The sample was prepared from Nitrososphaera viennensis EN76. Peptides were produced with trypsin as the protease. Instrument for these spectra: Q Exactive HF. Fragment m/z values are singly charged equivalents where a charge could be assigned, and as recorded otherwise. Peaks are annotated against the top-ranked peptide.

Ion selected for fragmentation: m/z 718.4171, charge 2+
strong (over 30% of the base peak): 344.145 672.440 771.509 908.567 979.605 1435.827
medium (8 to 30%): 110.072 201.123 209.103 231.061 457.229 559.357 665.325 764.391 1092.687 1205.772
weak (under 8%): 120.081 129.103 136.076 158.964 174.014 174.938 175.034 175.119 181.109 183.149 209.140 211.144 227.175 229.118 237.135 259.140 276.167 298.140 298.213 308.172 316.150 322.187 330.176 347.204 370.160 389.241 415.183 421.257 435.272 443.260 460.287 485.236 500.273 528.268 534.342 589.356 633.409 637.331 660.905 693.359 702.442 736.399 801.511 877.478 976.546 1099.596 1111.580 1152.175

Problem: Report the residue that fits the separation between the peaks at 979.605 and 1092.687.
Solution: That is a gap of 113.082, so it matches leucine or isoleucine (L/I) (residue mass 113.084).

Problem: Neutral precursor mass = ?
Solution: The neutral mass is 1434.820 Da, from (m/z − 1.00728) × 2.

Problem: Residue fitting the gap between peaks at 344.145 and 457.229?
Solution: Observed difference: 113.084. Matching residue: leucine or isoleucine (L/I). Residue mass: 113.084.

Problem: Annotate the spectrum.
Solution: y1 +R 175.119, y2 +T 276.167, y3 +A 347.204, y4 +L 460.287, y5 +V 559.357, y6 +L 672.440, y7 +V 771.509, y8 +H 908.567, y9 +A 979.605, y10 +L 1092.687, y11 +L 1205.772, y12²⁺ +D 660.905, b2 +DD 231.061, b3 +L 344.145, b4 +L 457.229, b5 +A 528.268, b6 +H 665.325, b7 +V 764.391, b8 +L 877.478, b9 +V 976.546, y2-NH3 259.140, y3-NH3 330.176, y4-NH3 443.260, a3 316.150, a5 500.273, a6 637.331, a7 736.399, precursor 1435.827, AH-CO internal 181.109, DL-CO internal 201.123, AH internal 209.103, HV-CO internal 209.140, LL internal 227.175, DL internal 229.118, HV internal 237.135, LLA internal 298.213, AHV internal 308.172, LAH internal 322.187, LAHV internal 421.257, LLAH internal 435.272, imm H 110.072

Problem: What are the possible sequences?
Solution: DDLLAHVLVLATR, 99%

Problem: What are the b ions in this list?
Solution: b2, b3, b4, b5, b6, b7, b8 and b9.